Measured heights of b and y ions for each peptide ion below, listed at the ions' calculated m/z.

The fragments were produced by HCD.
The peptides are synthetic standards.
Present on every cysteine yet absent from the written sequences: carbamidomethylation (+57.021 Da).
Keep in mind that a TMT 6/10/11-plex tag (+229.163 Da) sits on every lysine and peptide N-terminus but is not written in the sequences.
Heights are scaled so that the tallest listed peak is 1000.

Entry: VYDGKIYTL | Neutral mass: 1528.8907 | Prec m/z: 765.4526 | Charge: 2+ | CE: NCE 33
mz        Intensity annotation
=============================
607.329   1000      b3
649.381   920       b7^2+
699.905   670       b8^2+
923.576   630       y6
567.850   580       b6^2+
329.239   560       b1
1201.667  340       y8
511.308   290       b5^2+
492.302   140       b2
1038.603  130       y7
664.350   40        b4
1021.608  40        b5
233.150   30        y2
396.213   20        y3
1134.692  10        b6

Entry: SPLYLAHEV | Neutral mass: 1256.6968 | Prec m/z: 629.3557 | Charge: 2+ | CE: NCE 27
mz        Intensity annotation
=============================
570.816   1000      b8^2+
506.295   520       b7^2+
874.524   470       b6
384.188   260       y3
803.486   150       b5
690.402   120       b4
455.225   80        y4
317.202   40        b1
527.339   30        b3
247.129   20        y2
568.309   20        y5
1011.582  20        b7
731.372   10        y6
941.509   10        y8

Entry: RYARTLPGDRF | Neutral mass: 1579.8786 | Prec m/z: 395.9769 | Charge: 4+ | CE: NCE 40
mz        Intensity annotation
=============================
494.236   1000      y4
591.289   952       y5
322.187   762       y2
420.573   492       b9^3+
259.496   476       b4^3+
193.639   349       b1^2+
296.148   254       y5^2+
293.178   238       b5^3+
310.690   238       b3^2+
166.086   159       y1
382.231   159       b8^3+
437.214   143       y3
620.372   127       b3
388.740   95        b4^2+
439.264   95        b5^2+
275.171   79        b2^2+
330.873   79        b6^3+
363.224   79        b7^3+
630.357   79        b9^2+
704.373   79        y6
386.271   63        b1
572.843   63        b8^2+
516.783   48        y9^2+
598.315   48        y10^2+
481.264   32        y8^2+
495.806   32        b6^2+
805.420   32        y7
549.335   16        b2

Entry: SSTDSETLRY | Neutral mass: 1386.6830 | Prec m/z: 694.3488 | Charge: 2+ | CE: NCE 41
mz        Intensity annotation
=============================
620.309   1000      b4
836.383   580       b6
768.389   560       y6
707.341   370       b5
937.431   270       b7
317.202   210       b1
552.314   210       y4
505.282   130       b3
404.234   120       b2
603.812   110       b9^2+
1050.515  110       b8
1071.495  110       y9
338.182   80        y2
451.266   70        y3
883.416   50        y7
681.357   40        y5
984.463   40        y8
182.081   30        y1

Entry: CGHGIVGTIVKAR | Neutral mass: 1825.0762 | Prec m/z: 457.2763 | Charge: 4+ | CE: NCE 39
mz        Intensity annotation
=============================
292.644   1000      b3^2+
321.155   990       b4^2+
536.856   780       y8^2+
487.321   680       y7^2+
447.222   410       b2
175.119   380       y1
641.303   230       b4
621.908   220       y10^2+
390.201   170       b1
593.398   110       y9^2+
458.811   100       y6^2+
377.697   80        b5^2+
973.636   80        y7
584.281   60        b3
246.156   40        y2
351.745   40        y4^2+
408.287   40        y5^2+
702.482   40        y4
427.231   30        b6^2+
455.742   30        b7^2+
460.628   30        y11^3+
603.414   30        y3
302.211   20        y3^2+
754.387   20        b5
1072.704  20        y8

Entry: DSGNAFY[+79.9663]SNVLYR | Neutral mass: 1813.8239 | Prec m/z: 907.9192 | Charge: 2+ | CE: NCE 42
mz        Intensity annotation
=============================
175.119   1000      y1
674.331   830       b5
345.197   820       b1
603.294   630       b4
821.399   550       b6
338.182   340       y2
451.266   230       y3
432.229   170       b2
664.378   170       y5
489.251   150       b3
550.335   150       y4
751.410   90        y6
1265.504  90        b9
1064.429  80        b7
1151.461  60        b8
1470.641  60        y12
1141.508  40        y8
994.439   30        y7

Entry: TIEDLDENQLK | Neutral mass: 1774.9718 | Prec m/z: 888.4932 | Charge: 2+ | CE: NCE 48
mz        Intensity annotation
=============================
331.218   1000      b1
688.371   730       b4
376.276   500       y1
444.302   270       b2
916.482   270       b6
573.345   240       b3
489.360   170       y2
801.456   70        b5
1045.525  60        b7
617.418   50        y3
731.461   40        y4
1159.568  40        b8
860.504   30        y5

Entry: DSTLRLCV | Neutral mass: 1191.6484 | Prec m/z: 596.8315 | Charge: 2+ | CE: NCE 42
mz        Intensity annotation
=============================
547.302   1000      y4
533.277   400       b3
848.466   310       y7
401.735   240       b5^2+
345.197   190       b1
278.117   160       y2
646.361   160       b4
432.229   80        b2
458.277   50        b6^2+
761.434   40        y6
660.386   30        y5
118.086   20        y1
391.201   20        y3
538.292   20        b7^2+

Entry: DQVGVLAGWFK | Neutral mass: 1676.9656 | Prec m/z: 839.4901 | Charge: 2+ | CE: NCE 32
mz        Intensity annotation
=============================
728.414   1000      b5
766.445   930       y4
473.256   890       b2
345.197   820       b1
572.324   800       b3
376.276   780       y1
837.482   780       y5
1106.656  770       y8
950.566   750       y6
841.498   740       b6
523.344   670       y2
912.535   620       b7
629.346   580       b4
969.557   340       b8
709.423   260       y3
1205.724  230       y9
1333.783  220       y10
1155.636  210       b9
1302.704  160       b10
1049.635  150       y7

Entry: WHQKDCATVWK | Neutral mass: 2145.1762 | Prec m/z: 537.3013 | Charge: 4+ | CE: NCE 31
mz        Intensity annotation
=============================
562.355   1000      y2
376.276   390       y1
743.387   260       b8^2+
462.245   240       b7^3+
438.566   230       b6^3+
495.927   230       b8^3+
661.423   230       y3
577.330   150       b5^2+
692.863   150       b7^2+
385.222   140       b5^3+
792.922   120       b9^2+
762.471   110       y4
553.308   70        b2
281.681   60        y2^2+
657.345   60        b6^2+
341.187   50        b3^2+
519.816   50        b4^2+
346.880   40        b4^3+
528.950   40        b9^3+
277.158   30        b2^2+
331.215   20        y3^2+
416.250   20        b1
733.416   20        y8^2+
833.508   20        y5
993.539   20        y6
797.445   10        y9^2+

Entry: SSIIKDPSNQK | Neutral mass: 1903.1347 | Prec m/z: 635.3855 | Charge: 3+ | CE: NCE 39
mz        Intensity annotation
=============================
551.847   1000      b6^2+
802.462   390       y5
517.318   80        b3
376.276   70        y1
630.402   70        b4
494.334   60        b5^2+
317.202   50        b1
404.234   50        b2
504.334   40        y2
618.377   40        y3
637.877   30        y7^2+
694.419   30        y8^2+
705.409   30        y4
917.489   30        y6
1102.687  30        b6
643.890   20        b8^2+
700.911   20        b9^2+
750.961   20        y9^2+
764.940   20        b10^2+
794.477   20        y10^2+
401.735   10        y5^2+

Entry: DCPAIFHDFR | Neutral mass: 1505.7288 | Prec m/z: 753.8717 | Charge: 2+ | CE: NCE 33
mz        Intensity annotation
=============================
322.187   1000      y2
1185.556  260       b8
786.402   190       b5
345.197   170       b1
593.282   130       b8^2+
673.318   130       b4
505.228   120       b2
933.470   120       b6
175.119   110       y1
1162.546  110       y9
1002.516  90        y8
721.342   40        y5
437.214   30        y3
535.768   30        b7^2+
574.273   30        y4
666.816   30        b9^2+
905.463   30        y7
1070.529  30        b7
602.281   20        b3
834.426   20        y6
1332.624  20        b9

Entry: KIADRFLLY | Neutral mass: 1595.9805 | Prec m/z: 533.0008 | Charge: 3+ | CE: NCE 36
mz        Intensity annotation
=============================
443.792   1000      b4^2+
711.419   708       y5
182.081   439       y1
651.919   342       b7^2+
1010.567  342       y8
294.218   317       b1^2+
897.483   293       y7
295.165   244       y2
521.842   219       b5^2+
386.278   195       b3^2+
350.760   171       b2^2+
595.377   146       b6^2+
708.461   122       b8^2+
826.446   98        y6
886.576   73        b4

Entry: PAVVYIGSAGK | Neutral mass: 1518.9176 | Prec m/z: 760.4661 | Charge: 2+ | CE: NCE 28
mz        Intensity annotation
=============================
376.276   1000      y1
648.388   970       y5
596.397   870       b4
497.328   860       b3
924.535   560       y7
398.260   480       b2
872.544   450       b6
1023.604  410       y8
433.297   320       y2
504.334   230       y3
591.366   210       y4
1016.598  140       b8
1122.672  130       y9
929.566   120       b7